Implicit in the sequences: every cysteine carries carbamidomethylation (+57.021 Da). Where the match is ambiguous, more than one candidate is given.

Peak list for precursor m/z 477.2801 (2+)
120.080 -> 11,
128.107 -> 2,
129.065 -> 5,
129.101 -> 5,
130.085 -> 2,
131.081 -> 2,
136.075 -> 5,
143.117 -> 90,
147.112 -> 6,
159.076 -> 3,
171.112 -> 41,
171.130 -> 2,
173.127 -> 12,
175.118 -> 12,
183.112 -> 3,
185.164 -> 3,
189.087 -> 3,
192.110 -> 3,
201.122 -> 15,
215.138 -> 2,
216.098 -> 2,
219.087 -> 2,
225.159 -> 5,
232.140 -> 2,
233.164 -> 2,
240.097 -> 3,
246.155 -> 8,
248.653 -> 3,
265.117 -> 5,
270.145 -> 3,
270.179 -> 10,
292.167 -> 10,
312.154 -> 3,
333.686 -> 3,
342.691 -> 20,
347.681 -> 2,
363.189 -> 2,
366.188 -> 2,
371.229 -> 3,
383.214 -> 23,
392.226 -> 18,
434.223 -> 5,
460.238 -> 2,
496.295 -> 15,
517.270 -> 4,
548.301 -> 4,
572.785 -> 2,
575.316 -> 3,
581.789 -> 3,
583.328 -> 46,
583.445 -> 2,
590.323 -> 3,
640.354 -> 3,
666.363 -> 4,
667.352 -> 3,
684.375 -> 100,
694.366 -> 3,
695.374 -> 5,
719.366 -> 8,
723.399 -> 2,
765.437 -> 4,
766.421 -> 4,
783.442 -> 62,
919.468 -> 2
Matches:
#1 GIVTSLHAR [0.99]
PTMs: none
Elemental formula: C41H72N14O12
Cleavages seen: 7 of 8
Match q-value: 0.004
Protein match: DNA replication licensing factor MCM2 (mcm-2, Q9XXI9)
Position in protein: 590-598
Protein's organism: Caenorhabditis elegans
Peaks accounted for: 143.12 (a(2)), 171.11 (b(2)), 173.13 (int VT-CO), 175.12 (y(1)), 183.11 (int VT-H2O), 189.09 (int TS), 201.12 (int VT), 246.16 (y(2)), 248.65 (y(4)^2), 270.18 (b(3)), 292.17 (y(5)^2), 333.69 (y(6)-H2O^2), 342.69 (y(6)^2), 366.19 (y(3)-NH3), 371.23 (b(4)), 383.21 (y(3)), 392.23 (y(7)^2), 496.30 (y(4)), 583.33 (y(5)), 666.36 (y(6)-H2O), 667.35 (y(6)-NH3), 684.38 (y(6)), 765.44 (y(7)-H2O), 766.42 (y(7)-NH3), 783.44 (y(7))

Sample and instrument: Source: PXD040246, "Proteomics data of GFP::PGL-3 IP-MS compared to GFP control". The sample was prepared from Caenorhabditis elegans. Recorded for this sample: material: embryos; treatment: heat stress (26 °C); extract: GFP-Trap immunoprecipitation. Protease: trypsin. Instrument: Orbitrap Exploris 480, HCD.